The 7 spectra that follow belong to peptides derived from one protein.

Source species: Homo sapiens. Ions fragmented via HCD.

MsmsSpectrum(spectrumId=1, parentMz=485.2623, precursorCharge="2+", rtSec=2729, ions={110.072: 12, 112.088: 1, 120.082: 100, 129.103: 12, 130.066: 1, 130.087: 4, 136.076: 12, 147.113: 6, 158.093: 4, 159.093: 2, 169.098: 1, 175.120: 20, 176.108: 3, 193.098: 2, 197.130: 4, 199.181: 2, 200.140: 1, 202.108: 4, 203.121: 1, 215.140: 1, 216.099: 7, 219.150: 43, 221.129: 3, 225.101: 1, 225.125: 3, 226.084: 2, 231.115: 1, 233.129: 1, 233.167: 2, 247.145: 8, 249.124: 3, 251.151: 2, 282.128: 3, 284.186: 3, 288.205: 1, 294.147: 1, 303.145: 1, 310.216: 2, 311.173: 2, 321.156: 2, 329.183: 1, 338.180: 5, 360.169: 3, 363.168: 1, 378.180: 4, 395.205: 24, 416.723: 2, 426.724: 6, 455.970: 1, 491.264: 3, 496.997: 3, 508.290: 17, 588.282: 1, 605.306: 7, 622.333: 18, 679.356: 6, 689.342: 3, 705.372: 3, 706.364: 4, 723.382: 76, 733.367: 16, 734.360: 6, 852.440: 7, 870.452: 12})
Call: VFTNLGYR, very high, 99%
Peaks accounted for: 175.120 = y(1)+ +R; 395.205 = y(3)+ +GY; 508.290 = y(4)+ +L; 622.333 = y(5)+ +N; 723.382 = y(6)+ +T; 870.452 = y(7)+ +F; 247.145 = b(2)+ +VF; 158.093 = y(1)-NH3+; 321.156 = y(2)-NH3+; 378.180 = y(3)-NH3+; 491.264 = y(4)-NH3+; 605.306 = y(5)-NH3+; 705.372 = y(6)-H2O+; 852.440 = y(7)-H2O+; 426.724 = y(7)-H2O++; 219.150 = a(2)+; 216.099 = internal-TN; 221.129 = internal-FT-CO; 231.115 = internal-FT-H2O; 249.124 = internal-FT; 311.173 = internal-TNL-H2O; 329.183 = internal-TNL; 363.168 = internal-FTN; 112.088 = immonium R-NH3; 120.082 = immonium F; 136.076 = immonium Y

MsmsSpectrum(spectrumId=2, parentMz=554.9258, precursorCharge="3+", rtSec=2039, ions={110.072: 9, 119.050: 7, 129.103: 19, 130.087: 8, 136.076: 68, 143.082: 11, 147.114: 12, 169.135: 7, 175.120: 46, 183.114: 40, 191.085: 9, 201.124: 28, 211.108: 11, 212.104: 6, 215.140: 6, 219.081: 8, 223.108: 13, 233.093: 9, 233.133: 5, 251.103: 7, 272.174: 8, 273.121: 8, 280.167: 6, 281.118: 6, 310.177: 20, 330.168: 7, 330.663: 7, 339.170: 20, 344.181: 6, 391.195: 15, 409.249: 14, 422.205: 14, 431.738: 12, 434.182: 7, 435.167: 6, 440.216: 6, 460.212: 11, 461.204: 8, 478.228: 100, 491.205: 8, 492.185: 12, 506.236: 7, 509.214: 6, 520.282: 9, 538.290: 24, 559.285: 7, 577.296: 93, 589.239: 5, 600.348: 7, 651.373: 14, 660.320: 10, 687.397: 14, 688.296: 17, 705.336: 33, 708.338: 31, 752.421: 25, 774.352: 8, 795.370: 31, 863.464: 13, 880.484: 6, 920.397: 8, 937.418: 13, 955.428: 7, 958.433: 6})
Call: QAHDGPVYSMVSTDR, very high, 99%
Peaks accounted for: 175.120 = y(1)+ +R; 391.195 = y(3)+ +TD; 478.228 = y(4)+ +S; 577.296 = y(5)+ +V; 708.338 = y(6)+ +M; 795.370 = y(7)+ +S; 958.433 = y(8)+ +Y; 509.214 = b(5)+; 705.336 = b(7)+ +PV; 955.428 = b(9)+ +YS; 273.121 = y(2)-NH3+; 460.212 = y(4)-H2O+; 461.204 = y(4)-NH3+; 559.285 = y(5)-H2O+; 434.182 = b(4)-H2O+; 435.167 = b(4)-NH3+; 491.205 = b(5)-H2O+; 492.185 = b(5)-NH3+; 589.239 = b(6)-NH3+; 937.418 = b(9)-H2O+; 191.085 = internal-SM-CO; 219.081 = internal-SM; 223.108 = internal-YS-CO; 233.093 = internal-YS-H2O; 251.103 = internal-YS; 110.072 = immonium H; 136.076 = immonium Y

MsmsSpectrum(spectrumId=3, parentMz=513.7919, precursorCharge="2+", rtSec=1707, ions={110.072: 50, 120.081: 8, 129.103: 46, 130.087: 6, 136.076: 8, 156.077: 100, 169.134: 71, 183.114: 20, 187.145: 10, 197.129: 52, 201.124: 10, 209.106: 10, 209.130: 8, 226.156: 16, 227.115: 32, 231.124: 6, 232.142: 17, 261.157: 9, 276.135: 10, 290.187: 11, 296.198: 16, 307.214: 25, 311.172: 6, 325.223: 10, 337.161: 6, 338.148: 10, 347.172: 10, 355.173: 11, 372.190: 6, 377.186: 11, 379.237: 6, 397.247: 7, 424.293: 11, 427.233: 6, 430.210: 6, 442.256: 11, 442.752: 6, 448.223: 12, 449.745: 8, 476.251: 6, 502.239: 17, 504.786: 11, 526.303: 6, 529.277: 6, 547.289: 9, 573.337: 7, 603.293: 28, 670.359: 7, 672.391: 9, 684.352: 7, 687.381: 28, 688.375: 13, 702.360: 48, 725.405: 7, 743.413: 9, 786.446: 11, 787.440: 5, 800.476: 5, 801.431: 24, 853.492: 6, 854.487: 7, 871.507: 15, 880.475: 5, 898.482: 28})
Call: KPVVTFQAH, very high, 99%
Peaks accounted for: 156.077 = y(1)+ +H; 227.115 = y(2)+ +A; 355.173 = y(3)+ +Q; 502.239 = y(4)+ +F; 603.293 = y(5)+ +T; 702.360 = y(6)+ +V; 801.431 = y(7)+ +V; 898.482 = y(8)+ +P; 449.745 = y(8)++; 226.156 = b(2)+ +KP; 325.223 = b(3)+ +V; 424.293 = b(4)+ +V; 800.476 = b(7)+ +TFQ; 871.507 = b(8)+ +A; 209.106 = y(2)-H2O+; 337.161 = y(3)-H2O+; 338.148 = y(3)-NH3+; 684.352 = y(6)-H2O+; 880.475 = y(8)-H2O+; 209.130 = b(2)-NH3+; 307.214 = b(3)-H2O+; 853.492 = b(8)-H2O+; 854.487 = b(8)-NH3+; 504.786 = parent-H2O++; 169.134 = internal-PV-CO; 183.114 = internal-VT-H2O; 197.129 = internal-PV; 201.124 = internal-VT; 276.135 = internal-FQ; 296.198 = internal-PVV; 347.172 = internal-FQA; 377.186 = internal-TFQ; 397.247 = internal-PVVT; 448.223 = internal-TFQA; 476.251 = internal-VTFQ; 110.072 = immonium H; 120.081 = immonium F

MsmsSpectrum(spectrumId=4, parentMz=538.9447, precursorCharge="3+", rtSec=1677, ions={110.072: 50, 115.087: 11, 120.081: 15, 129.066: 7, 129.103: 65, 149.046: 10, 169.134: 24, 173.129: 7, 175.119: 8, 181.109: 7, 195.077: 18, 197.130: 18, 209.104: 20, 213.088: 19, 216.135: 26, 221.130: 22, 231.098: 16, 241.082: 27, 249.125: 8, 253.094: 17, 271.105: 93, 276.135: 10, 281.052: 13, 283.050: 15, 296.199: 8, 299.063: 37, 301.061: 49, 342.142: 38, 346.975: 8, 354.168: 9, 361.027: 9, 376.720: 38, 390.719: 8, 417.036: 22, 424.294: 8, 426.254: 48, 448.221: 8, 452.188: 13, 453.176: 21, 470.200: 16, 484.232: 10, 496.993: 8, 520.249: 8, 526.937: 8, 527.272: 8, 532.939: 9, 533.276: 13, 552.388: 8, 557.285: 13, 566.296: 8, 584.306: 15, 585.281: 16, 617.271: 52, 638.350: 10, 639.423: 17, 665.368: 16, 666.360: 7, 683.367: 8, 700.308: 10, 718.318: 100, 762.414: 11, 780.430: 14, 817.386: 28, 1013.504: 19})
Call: EESKKPVVTFQAHD, very high, 99%
Peaks accounted for: 271.105 = y(2)+ +HD; 342.142 = y(3)+ +A; 470.200 = y(4)+ +Q; 617.271 = y(5)+ +F; 718.318 = y(6)+ +T; 817.386 = y(7)+ +V; 1013.504 = y(9)+ +PV; 253.094 = y(2)-H2O+; 452.188 = y(4)-H2O+; 453.176 = y(4)-NH3+; 700.308 = y(6)-H2O+; 241.082 = b(2)-H2O+; 584.306 = b(5)-H2O+; 780.430 = b(7)-H2O+; 390.719 = b(7)-H2O++; 231.098 = a(2)+; 532.939 = parent-H2O+++; 169.134 = internal-PV-CO; 181.109 = internal-AH-CO; 197.130 = internal-PV; 209.104 = internal-AH; 216.135 = internal-SK; 221.130 = internal-TF-CO; 249.125 = internal-TF; 276.135 = internal-FQ; 296.199 = internal-PVV; 424.294 = internal-KPVV; 448.221 = internal-TFQA; 484.232 = internal-FQAH; 110.072 = immonium H; 120.081 = immonium F; 533.276 = parent-H2O+++ 13C

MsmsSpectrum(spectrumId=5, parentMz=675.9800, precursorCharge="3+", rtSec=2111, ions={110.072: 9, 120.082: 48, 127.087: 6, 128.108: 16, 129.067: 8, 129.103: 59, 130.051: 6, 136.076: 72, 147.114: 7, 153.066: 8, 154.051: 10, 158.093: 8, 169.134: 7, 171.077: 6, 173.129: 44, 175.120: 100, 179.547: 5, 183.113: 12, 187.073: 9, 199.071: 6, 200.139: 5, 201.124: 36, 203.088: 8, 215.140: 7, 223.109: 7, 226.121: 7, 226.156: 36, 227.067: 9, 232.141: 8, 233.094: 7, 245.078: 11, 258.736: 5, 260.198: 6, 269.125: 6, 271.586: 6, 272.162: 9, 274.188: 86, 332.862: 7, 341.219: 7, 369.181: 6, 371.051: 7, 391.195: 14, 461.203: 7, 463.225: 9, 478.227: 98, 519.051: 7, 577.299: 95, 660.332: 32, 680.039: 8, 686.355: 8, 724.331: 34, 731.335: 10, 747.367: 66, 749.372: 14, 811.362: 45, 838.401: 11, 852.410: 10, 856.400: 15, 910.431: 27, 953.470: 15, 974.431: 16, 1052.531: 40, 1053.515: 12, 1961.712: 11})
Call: VTFQAHDGPVYSM[Oxidation]VSTDR, high, 90%
Peaks accounted for: 175.120 = y(1)+ +R; 391.195 = y(3)+ +TD; 478.227 = y(4)+ +S; 577.299 = y(5)+ +V; 724.331 = y(6)+ +M[Oxidation]; 811.362 = y(7)+ +S; 974.431 = y(8)+ +Y; 201.124 = b(2)+ +VT; 856.400 = b(8)+; 1052.531 = b(10)+ +PV; 158.093 = y(1)-NH3+; 461.203 = y(4)-NH3+; 660.332 = y(6)-CH4SO+; 747.367 = y(7)-CH4SO+; 910.431 = y(8)-CH4SO+; 731.335 = y(13)-H2O++; 183.113 = b(2)-H2O+; 838.401 = b(8)-H2O+; 173.129 = a(2)+; 369.181 = internal-DGPV; 110.072 = immonium H; 120.082 = immonium F; 136.076 = immonium Y

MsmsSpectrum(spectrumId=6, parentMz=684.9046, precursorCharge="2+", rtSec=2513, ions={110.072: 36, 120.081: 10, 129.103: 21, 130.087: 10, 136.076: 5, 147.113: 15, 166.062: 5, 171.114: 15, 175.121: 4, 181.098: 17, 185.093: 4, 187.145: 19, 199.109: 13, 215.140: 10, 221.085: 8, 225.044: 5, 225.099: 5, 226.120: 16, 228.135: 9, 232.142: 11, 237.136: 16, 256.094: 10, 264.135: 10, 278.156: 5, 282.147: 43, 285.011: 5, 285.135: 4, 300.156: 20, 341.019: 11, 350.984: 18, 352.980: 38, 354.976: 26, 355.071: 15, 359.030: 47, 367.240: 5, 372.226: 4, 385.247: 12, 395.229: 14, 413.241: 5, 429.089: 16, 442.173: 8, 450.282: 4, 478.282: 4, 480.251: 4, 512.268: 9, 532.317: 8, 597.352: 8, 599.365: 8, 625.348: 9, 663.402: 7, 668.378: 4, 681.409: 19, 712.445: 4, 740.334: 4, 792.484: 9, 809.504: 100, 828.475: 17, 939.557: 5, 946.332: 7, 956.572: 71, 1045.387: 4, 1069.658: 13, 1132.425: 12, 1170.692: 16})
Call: PTTIFPIRAPQK, very high, 99%
Peaks accounted for: 147.113 = y(1)+ +K; 372.226 = y(3)+ +PQ; 599.365 = y(5)+ +RA; 712.445 = y(6)+ +I; 809.504 = y(7)+ +P; 956.572 = y(8)+ +F; 1069.658 = y(9)+ +I; 199.109 = b(2)+ +PT; 300.156 = b(3)+ +T; 413.241 = b(4)+ +I; 129.103 = y(1)-H2O+; 130.087 = y(1)-NH3+; 181.098 = b(2)-H2O+; 282.147 = b(3)-H2O+; 395.229 = b(4)-H2O+; 171.114 = a(2)+; 385.247 = a(4)+; 187.145 = internal-TI-CO; 215.140 = internal-TI; 226.120 = internal-PQ; 120.081 = immonium F

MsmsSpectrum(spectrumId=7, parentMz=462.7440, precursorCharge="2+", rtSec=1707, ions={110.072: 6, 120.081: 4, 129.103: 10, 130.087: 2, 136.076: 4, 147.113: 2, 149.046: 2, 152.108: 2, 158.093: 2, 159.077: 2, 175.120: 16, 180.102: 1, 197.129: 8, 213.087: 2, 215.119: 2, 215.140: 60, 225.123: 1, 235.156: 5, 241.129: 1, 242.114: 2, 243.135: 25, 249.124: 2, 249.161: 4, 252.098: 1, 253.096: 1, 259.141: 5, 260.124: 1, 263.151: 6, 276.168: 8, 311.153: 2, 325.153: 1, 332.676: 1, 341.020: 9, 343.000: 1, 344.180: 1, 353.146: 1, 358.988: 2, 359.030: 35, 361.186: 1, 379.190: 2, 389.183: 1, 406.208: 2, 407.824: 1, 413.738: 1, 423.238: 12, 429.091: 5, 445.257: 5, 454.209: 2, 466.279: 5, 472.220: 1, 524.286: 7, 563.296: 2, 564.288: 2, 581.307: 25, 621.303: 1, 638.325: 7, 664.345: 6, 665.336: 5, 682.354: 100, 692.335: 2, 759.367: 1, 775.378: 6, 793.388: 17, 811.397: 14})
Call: LETGTFTR, very high, 99%
Peaks accounted for: 175.120 = y(1)+ +R; 276.168 = y(2)+ +T; 423.238 = y(3)+ +F; 524.286 = y(4)+ +T; 581.307 = y(5)+ +G; 682.354 = y(6)+ +T; 811.397 = y(7)+ +E; 243.135 = b(2)+ +LE; 344.180 = b(3)+ +T; 158.093 = y(1)-NH3+; 259.141 = y(2)-NH3+; 563.296 = y(5)-H2O+; 664.345 = y(6)-H2O+; 332.676 = y(6)-H2O++; 793.388 = y(7)-H2O+; 225.123 = b(2)-H2O+; 215.140 = a(2)+; 159.077 = internal-TG; 242.114 = internal-TGT-H2O; 249.124 = internal-TF; 260.124 = internal-TGT; 120.081 = immonium F

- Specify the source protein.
  THO complex subunit 6 (THOC6, Q86W42).

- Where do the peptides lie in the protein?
  EESKKPVVTFQAHD (63-76), KPVVTFQAH (67-75), VTFQAHDGPVYSMVSTDR (70-87), QAHDGPVYSMVSTDR (73-87), LETGTFTR (155-162), PTTIFPIRAPQK (251-262), VFTNLGYR (328-335).

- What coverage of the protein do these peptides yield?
  Covered: 53 of 341 residues = 16%.